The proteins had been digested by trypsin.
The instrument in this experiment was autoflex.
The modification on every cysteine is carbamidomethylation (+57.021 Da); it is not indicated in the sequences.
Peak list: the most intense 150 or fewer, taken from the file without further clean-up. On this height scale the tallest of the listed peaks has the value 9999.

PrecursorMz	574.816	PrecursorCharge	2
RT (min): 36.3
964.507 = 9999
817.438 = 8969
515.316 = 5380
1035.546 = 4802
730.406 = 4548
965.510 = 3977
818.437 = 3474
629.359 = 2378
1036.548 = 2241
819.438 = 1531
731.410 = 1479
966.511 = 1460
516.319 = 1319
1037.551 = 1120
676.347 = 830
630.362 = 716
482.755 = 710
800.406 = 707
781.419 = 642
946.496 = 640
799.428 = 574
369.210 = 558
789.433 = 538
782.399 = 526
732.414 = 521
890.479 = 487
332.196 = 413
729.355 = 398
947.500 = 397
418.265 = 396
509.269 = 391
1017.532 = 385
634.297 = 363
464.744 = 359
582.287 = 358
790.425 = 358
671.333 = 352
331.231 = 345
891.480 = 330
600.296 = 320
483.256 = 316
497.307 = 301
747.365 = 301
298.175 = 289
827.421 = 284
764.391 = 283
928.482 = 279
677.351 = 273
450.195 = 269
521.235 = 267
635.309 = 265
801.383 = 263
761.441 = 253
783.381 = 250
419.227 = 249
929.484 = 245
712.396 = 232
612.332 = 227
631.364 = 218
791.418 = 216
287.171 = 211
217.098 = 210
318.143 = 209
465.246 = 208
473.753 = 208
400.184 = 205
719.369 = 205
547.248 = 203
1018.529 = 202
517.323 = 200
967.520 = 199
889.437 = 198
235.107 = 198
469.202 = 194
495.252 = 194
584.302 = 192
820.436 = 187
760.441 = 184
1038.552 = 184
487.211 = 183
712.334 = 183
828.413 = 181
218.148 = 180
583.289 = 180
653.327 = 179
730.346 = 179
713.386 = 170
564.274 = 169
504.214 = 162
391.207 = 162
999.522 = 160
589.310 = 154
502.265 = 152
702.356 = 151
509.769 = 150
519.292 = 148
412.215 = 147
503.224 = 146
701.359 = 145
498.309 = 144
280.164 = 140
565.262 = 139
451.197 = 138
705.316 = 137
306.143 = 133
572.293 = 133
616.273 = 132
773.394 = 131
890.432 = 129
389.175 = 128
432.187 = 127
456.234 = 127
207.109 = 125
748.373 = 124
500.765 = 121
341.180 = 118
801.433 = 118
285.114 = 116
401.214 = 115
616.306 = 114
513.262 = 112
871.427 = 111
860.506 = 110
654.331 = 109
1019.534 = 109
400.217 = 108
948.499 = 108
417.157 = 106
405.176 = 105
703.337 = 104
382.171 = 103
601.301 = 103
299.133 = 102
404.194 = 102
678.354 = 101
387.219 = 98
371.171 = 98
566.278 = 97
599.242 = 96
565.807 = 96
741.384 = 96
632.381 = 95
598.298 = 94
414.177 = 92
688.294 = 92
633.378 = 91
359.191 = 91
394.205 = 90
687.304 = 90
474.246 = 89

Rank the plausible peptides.
IAFSTNPSLAK [near certain]

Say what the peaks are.
218.148 is y2 | 331.231 is y3 | 418.265 is y4 | 515.316 is y5 | 629.359 is y6 | 730.406 is y7 | 817.438 is y8 | 964.507 is y9 | 482.755 is y9++ | 1035.546 is y10 | 332.196 is b3 | 419.227 is b4 | 497.307 is y5-H2O | 612.332 is y6-NH3 | 712.396 is y7-H2O | 713.386 is y7-NH3 | 799.428 is y8-H2O | 400.217 is y8-H2O++ | 946.496 is y9-H2O | 473.753 is y9-H2O++ | 474.246 is y9-NH3++ | 1017.532 is y10-H2O | 509.269 is y10-H2O++ | 401.214 is b4-H2O | 502.265 is b5-H2O | 616.306 is b6-H2O | 801.383 is b8-NH3 | 565.807 is precursor-H2O++ | 217.098 is int. FS-H2O | 235.107 is int. FS | 280.164 is int. PSL-H2O | 298.175 is int. PSL | 299.133 is int. NPS | 306.143 is int. AFS | 369.210 is int. PSLA | 400.184 is int. STNP | 412.215 is int. NPSL | 450.195 is int. FSTN | 451.197 is int. FSTN 13C | 483.256 is y9++ 13C | 498.309 is y5-H2O 13C | 509.769 is y10-H2O++ 13C | 516.319 is y5 13C | 517.323 is y5 13C2 | 630.362 is y6 13C | 631.364 is y6 13C2 | 731.410 is y7 13C | 732.414 is y7 13C2 | 818.437 is y8 13C | 819.438 is y8 13C2 | 820.436 is y8 13C3 | 947.500 is y9-H2O 13C | 948.499 is y9-H2O 13C2 | 965.510 is y9 13C | 966.511 is y9 13C2 | 967.520 is y9 13C3 | 1018.529 is y10-H2O 13C | 1019.534 is y10-H2O 13C2 | 1036.548 is y10 13C | 1037.551 is y10 13C2 | 1038.552 is y10 13C3